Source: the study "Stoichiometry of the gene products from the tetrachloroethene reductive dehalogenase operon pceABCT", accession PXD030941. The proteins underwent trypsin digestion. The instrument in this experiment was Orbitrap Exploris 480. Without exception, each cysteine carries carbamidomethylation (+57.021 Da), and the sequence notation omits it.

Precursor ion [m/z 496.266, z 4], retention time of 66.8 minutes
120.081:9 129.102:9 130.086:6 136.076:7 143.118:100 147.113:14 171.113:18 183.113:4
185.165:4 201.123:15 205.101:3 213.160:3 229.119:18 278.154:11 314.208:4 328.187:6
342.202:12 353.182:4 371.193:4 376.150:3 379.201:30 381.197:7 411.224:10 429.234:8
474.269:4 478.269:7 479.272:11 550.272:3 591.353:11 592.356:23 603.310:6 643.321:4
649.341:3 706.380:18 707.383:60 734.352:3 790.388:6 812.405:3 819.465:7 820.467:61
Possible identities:
1. ELQVPYDLVLYVHEHK, probability 90%
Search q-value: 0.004; Observed mass: 1981.035 Da
Peak labels: y1 at 147.113 | y4 at 550.272 | y5 at 649.341 | y6 at 812.405 | b3 at 371.193 | y1-H2O at 129.102 | y1-NH3 at 130.086 | b3-H2O at 353.182 | immonium Y at 136.076